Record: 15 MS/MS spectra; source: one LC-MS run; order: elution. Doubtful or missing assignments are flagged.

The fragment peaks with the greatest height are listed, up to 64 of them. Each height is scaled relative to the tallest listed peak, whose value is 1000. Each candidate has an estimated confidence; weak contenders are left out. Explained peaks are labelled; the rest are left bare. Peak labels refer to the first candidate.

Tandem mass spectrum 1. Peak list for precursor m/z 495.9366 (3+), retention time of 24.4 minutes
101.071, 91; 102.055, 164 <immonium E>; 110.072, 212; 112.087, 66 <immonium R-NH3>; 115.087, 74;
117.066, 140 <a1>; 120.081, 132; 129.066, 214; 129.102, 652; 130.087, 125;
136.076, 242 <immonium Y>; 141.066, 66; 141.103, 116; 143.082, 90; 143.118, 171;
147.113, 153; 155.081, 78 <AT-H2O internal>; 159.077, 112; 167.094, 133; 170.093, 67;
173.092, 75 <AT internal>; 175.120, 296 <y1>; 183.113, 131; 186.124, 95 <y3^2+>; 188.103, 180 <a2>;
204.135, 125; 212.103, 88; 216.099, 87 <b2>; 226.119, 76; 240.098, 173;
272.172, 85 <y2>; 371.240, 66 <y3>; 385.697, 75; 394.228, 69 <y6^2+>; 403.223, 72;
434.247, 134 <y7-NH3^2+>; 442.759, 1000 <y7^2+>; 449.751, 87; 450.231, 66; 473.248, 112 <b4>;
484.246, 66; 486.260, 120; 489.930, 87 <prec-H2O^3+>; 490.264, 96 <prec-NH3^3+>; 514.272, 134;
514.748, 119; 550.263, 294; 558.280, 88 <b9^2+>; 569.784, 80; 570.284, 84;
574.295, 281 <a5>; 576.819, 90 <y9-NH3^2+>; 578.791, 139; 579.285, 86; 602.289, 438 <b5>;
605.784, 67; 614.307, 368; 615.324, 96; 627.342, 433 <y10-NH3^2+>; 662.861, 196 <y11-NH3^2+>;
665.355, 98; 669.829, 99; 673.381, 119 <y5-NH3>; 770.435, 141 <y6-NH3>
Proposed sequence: (cam)-SATREPPYRVPR
How sure: low, 55%
Close rivals: SATRE(cam)PPYRVPR - very low, 5%
The site of the modification is ambiguous.

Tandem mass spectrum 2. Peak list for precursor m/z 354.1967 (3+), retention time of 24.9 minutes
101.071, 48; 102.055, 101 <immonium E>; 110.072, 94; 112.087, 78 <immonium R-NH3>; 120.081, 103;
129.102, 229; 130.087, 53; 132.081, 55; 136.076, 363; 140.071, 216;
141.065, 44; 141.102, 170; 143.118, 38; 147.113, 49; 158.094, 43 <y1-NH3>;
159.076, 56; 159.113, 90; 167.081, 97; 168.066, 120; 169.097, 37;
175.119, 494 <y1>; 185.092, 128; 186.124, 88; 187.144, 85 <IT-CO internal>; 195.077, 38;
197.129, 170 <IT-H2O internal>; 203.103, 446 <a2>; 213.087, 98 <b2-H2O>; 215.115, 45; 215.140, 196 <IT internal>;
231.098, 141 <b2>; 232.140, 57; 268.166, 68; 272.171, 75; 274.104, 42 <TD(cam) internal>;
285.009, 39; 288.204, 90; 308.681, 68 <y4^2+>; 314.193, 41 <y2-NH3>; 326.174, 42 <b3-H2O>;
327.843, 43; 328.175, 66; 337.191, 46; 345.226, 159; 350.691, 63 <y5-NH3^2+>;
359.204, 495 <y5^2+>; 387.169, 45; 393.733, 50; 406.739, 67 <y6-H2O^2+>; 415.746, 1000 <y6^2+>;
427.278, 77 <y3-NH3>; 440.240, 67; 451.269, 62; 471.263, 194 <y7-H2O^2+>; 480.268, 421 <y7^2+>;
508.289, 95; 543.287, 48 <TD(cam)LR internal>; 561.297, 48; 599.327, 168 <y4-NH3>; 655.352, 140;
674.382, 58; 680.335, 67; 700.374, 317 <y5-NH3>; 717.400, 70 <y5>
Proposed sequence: TEITD(cam)LRR
How sure: medium, 75%

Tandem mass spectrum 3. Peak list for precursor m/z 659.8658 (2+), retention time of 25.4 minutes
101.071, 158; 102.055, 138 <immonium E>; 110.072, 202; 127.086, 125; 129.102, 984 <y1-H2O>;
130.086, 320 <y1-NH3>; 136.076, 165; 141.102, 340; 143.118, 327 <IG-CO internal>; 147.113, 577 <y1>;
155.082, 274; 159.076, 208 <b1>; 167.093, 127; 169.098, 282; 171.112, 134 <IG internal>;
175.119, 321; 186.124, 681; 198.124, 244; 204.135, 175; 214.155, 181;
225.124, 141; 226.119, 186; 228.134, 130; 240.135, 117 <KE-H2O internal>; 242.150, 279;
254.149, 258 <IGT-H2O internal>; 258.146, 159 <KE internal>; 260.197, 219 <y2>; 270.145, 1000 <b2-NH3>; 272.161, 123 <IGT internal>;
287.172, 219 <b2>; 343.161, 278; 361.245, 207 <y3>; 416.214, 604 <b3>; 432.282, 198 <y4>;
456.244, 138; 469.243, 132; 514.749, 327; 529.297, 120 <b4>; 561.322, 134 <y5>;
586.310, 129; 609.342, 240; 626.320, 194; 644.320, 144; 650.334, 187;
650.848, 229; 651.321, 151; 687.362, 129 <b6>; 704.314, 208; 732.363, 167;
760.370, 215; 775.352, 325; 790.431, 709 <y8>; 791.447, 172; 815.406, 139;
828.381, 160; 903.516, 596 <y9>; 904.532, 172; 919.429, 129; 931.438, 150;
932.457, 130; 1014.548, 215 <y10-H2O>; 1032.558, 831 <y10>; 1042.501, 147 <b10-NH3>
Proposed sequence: (cam)-TKEIGTAEATLK
How sure: medium, 65%
Close rivals: TK(cam)EIGTAEATLK - very low, 10%
The site of the modification is ambiguous.

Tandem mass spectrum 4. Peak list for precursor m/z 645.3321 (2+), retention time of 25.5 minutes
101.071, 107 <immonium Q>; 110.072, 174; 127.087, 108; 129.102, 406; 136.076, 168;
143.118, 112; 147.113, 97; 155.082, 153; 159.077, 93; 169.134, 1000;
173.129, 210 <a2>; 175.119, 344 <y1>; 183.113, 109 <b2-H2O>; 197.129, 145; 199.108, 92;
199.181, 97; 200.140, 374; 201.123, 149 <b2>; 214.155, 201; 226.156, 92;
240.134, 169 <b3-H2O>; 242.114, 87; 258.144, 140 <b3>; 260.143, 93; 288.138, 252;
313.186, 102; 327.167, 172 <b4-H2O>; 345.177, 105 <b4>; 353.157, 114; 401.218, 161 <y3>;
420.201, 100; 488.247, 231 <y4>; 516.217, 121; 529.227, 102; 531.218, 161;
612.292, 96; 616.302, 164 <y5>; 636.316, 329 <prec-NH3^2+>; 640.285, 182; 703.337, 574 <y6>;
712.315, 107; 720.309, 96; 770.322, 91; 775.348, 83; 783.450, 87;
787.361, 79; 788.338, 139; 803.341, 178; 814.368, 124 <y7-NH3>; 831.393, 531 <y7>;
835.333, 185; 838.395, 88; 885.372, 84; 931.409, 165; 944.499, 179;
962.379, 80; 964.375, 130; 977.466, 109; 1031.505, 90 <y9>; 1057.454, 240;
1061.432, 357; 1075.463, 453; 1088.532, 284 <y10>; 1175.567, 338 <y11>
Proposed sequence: ISGSLQSQSPER picked at isotope +1
How sure: high, 99%

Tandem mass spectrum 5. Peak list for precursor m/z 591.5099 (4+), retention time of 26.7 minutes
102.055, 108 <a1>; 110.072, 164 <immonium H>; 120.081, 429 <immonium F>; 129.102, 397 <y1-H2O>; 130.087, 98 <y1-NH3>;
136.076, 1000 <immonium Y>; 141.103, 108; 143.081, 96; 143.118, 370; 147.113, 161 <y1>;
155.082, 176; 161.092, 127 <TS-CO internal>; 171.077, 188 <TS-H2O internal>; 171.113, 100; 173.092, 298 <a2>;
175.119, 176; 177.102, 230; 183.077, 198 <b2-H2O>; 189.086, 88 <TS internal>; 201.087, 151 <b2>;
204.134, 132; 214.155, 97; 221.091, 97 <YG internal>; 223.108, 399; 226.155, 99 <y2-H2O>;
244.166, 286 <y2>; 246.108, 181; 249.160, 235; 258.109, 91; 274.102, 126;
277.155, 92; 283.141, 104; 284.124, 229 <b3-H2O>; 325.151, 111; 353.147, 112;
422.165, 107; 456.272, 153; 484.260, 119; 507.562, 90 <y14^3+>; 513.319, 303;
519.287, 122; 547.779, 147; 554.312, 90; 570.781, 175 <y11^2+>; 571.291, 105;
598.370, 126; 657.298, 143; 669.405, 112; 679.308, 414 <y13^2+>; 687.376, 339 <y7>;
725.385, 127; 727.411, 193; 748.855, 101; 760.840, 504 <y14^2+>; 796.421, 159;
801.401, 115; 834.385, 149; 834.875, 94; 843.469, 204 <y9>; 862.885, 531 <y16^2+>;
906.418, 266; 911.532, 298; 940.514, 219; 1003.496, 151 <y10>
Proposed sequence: EATSSYGFYGC(cam)HC(cam)GVGGK(cam)GSPK
How sure: medium, 70%

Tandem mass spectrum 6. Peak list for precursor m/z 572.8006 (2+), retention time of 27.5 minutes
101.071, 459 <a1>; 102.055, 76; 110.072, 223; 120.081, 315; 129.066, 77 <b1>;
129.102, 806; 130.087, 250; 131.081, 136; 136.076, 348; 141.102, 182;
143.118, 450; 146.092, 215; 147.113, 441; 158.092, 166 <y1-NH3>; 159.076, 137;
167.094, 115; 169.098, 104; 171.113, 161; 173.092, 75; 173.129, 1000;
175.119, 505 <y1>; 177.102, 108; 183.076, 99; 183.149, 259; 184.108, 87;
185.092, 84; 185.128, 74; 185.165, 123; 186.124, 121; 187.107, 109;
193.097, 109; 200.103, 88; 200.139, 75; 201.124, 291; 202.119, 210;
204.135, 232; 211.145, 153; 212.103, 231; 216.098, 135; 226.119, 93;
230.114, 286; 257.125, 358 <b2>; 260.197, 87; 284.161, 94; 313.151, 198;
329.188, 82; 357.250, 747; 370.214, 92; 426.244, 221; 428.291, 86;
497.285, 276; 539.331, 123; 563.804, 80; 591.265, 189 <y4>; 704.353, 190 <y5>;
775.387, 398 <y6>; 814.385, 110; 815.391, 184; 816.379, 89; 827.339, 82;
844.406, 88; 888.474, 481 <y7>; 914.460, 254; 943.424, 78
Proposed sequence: (cam)-AQLAIC(cam)QQR
How sure: fairly high, 85%

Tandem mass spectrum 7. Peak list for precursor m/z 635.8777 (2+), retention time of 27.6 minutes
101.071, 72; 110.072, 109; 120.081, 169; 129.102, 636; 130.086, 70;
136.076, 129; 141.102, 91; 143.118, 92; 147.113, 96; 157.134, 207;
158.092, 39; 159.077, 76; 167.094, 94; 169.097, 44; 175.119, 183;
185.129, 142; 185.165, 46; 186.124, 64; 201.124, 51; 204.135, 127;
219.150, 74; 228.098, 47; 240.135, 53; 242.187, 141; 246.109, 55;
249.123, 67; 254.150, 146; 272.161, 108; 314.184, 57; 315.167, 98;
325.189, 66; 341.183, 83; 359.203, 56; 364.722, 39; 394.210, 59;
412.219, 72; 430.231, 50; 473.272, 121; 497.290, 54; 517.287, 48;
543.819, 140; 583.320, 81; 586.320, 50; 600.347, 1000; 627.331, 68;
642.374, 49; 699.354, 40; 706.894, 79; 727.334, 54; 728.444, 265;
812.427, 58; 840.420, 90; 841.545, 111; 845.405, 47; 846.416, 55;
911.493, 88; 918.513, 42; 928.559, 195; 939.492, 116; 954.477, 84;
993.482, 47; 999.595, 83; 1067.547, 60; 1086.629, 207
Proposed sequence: unidentified

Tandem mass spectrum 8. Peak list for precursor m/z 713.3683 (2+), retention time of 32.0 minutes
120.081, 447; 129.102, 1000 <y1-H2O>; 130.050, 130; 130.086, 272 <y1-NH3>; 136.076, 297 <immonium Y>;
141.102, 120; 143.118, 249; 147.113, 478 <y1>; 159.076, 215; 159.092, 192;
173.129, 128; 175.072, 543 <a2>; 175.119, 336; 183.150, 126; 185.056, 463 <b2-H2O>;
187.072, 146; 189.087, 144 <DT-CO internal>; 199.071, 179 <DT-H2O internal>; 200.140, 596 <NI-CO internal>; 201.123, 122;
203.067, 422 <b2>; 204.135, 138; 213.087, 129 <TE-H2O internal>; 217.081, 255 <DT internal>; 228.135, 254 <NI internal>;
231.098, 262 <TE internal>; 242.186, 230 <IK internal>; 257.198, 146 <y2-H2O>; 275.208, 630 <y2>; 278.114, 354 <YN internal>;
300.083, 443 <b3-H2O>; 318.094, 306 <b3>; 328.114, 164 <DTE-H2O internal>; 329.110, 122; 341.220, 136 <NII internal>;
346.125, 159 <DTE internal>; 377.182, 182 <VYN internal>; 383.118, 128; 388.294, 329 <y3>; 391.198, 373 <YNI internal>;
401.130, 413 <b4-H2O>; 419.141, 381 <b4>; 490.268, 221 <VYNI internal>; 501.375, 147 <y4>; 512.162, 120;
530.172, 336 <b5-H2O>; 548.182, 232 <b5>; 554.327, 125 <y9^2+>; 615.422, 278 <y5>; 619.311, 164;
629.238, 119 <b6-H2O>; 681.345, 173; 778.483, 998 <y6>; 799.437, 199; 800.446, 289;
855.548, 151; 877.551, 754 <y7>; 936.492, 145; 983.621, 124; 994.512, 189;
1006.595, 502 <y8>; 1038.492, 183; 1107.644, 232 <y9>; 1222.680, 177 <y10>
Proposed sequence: DSDTEVYNIIKK picked at isotope +1
How sure: high, 99%

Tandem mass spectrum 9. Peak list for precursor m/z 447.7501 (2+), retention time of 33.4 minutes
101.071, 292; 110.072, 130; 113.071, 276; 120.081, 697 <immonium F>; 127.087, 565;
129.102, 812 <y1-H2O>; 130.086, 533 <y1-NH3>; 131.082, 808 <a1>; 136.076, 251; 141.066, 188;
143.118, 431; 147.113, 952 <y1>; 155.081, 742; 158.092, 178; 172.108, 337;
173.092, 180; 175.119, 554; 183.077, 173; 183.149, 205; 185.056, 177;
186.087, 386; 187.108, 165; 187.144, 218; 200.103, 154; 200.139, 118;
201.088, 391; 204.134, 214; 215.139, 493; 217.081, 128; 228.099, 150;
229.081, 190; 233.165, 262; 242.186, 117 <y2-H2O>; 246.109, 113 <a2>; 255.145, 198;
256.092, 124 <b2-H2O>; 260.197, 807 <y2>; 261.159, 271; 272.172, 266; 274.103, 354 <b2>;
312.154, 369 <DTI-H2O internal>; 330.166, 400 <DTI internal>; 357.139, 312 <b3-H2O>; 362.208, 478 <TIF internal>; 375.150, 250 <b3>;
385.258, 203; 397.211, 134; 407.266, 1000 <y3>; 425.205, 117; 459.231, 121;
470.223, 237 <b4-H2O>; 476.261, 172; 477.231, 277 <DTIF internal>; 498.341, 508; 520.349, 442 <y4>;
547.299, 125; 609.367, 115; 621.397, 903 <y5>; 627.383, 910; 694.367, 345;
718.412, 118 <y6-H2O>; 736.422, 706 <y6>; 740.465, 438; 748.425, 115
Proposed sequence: (cam)-TDTIFLK
How sure: fairly high, 90%

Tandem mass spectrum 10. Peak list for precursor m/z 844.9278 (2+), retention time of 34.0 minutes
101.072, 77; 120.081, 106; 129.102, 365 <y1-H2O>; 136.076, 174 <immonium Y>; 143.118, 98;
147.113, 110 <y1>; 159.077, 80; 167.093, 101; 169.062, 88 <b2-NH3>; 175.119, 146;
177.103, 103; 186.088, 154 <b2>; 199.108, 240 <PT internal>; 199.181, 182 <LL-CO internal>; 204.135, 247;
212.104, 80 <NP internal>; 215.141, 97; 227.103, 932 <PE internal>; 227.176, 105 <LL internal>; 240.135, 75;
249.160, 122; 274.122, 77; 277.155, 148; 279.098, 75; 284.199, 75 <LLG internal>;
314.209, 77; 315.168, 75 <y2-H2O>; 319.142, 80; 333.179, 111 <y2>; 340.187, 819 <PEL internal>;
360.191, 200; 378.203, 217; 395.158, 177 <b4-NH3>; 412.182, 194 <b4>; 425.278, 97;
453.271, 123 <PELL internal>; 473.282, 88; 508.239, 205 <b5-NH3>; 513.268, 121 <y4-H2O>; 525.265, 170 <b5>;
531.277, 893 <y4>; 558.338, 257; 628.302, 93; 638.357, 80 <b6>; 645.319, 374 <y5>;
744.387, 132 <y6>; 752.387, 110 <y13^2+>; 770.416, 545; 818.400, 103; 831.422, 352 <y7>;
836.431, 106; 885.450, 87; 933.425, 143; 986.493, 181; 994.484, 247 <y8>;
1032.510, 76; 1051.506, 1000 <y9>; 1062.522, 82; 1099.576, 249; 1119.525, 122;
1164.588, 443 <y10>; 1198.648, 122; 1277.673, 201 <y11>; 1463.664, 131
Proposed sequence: ANPELLGYSVNPTE(cam)K
How sure: medium, 75%

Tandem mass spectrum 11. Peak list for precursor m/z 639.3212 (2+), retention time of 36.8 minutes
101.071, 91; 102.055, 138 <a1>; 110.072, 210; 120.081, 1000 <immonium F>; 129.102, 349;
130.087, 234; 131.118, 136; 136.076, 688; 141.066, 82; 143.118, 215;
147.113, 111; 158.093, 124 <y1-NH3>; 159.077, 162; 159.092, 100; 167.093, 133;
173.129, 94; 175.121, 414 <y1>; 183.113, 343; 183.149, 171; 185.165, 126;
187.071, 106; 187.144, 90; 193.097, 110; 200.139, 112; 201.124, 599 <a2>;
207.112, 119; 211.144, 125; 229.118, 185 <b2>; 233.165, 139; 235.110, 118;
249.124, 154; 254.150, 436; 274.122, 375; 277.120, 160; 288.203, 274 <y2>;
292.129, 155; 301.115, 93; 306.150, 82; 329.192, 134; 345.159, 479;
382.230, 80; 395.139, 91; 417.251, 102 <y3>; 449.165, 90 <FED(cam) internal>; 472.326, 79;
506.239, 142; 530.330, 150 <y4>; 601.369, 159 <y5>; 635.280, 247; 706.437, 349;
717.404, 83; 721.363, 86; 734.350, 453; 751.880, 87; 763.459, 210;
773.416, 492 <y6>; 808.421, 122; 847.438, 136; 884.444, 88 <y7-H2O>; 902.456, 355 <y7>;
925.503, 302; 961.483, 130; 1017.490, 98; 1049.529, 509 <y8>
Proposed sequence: EVFED(cam)ALEIR
How sure: medium, 75%

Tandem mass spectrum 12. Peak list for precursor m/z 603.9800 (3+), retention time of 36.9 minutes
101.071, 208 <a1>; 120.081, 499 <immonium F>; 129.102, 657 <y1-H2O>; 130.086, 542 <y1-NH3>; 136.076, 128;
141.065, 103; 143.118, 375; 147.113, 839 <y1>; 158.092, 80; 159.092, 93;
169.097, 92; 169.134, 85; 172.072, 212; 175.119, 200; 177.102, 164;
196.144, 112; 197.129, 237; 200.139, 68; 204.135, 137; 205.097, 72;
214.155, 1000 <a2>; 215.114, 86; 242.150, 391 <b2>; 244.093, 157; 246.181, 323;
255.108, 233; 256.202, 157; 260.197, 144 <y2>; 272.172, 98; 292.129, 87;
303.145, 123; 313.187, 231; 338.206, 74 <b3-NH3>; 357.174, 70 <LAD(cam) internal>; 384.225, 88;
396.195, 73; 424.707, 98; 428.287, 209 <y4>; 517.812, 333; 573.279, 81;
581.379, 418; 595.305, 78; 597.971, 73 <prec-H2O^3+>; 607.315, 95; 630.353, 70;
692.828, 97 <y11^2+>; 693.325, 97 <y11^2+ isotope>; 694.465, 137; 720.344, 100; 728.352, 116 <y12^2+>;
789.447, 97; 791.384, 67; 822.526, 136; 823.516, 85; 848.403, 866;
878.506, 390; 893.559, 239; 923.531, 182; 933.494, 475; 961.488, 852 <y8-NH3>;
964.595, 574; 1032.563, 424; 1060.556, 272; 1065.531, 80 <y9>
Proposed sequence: QLLAD(cam)FSC(cam)DKFPAIK
How sure: low, 55%
Close rivals: QLLADFSC(cam)D(cam)KFPAIK - very low, 10%; QLLADFSC(cam)DK(cam)FPAIK - very low, 5%
The site of the modification is ambiguous.

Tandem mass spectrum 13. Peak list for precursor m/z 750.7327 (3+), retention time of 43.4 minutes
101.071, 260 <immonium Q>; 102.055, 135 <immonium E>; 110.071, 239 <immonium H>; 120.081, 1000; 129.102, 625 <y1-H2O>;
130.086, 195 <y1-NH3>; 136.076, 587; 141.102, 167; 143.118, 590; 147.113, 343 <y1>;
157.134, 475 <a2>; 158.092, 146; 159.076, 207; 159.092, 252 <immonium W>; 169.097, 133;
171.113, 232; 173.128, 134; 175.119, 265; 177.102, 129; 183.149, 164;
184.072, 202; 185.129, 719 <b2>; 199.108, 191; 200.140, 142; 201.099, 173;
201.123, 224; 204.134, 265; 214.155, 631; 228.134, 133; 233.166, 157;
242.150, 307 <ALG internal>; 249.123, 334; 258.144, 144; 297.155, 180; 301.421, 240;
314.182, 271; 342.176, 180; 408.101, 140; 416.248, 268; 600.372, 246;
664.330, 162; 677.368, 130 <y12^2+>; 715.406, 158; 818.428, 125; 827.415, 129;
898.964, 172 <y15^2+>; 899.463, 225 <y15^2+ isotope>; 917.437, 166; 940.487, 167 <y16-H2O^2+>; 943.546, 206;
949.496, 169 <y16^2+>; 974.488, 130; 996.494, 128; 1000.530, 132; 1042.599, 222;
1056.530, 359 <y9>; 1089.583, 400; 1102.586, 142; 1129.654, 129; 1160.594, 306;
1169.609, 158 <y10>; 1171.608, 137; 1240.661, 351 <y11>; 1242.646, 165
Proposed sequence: ALAPTWEQLALGLEH(cam)SETVK
How sure: very low, 15%
Close rivals: ALAPTWEQLALGLE(cam)HSETVK - very low, 10%; ALAPTWEQLALGLEHSE(cam)TVK - very low, 10%
The site of the modification is ambiguous.

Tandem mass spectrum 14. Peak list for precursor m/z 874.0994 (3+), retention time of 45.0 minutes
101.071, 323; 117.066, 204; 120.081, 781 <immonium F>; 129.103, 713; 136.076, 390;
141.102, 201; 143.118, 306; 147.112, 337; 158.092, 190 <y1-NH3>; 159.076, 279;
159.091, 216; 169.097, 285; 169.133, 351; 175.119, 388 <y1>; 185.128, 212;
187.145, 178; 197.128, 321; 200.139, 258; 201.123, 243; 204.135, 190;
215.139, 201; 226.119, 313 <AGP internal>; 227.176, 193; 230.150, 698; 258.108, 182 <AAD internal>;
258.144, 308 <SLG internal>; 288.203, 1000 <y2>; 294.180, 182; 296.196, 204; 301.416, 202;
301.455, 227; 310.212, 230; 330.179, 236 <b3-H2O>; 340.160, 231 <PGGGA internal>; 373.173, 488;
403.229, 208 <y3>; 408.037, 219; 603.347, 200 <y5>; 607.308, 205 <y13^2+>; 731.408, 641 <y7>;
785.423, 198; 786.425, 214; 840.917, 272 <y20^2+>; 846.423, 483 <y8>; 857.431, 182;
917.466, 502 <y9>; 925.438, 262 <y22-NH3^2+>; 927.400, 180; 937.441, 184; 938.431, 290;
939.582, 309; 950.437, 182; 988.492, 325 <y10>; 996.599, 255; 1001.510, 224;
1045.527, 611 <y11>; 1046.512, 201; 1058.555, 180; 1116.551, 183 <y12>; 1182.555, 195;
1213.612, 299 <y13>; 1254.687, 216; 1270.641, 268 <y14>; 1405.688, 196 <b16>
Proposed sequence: FSLFSLGGEPGGGAAGPAGAADGATVDLR picked at isotope +2
How sure: fairly high, 90%

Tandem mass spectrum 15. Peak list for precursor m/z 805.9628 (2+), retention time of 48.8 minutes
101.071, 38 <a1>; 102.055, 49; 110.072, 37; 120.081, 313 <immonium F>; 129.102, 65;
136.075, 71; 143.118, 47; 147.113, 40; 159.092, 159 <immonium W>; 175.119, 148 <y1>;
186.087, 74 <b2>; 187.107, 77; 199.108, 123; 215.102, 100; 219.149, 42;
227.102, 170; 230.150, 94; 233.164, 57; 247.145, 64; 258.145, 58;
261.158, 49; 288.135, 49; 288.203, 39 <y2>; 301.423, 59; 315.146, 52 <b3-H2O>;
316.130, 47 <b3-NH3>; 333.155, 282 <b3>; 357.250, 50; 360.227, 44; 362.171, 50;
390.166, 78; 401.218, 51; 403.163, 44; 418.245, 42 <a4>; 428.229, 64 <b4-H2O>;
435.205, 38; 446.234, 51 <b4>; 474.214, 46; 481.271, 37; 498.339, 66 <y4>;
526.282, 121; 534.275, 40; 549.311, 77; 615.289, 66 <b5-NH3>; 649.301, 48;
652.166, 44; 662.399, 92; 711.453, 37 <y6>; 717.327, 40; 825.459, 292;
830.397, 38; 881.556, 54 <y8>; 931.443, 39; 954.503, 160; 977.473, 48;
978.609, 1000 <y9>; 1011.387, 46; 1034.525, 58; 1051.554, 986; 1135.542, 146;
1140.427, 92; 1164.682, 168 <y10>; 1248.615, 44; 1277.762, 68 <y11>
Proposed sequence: QGFLWPGLNVPLLR picked at isotope +1
How sure: high, 99%

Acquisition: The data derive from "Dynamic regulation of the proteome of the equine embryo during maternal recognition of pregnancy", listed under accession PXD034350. Sample origin: Equus caballus. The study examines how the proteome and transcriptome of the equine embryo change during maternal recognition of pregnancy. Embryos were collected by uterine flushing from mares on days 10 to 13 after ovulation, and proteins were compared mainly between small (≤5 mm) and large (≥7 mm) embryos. Conditions of this sample: material: embryo (conceptus). Proteolysis: trypsin. How were the spectra acquired? On Q Exactive HF, using HCD.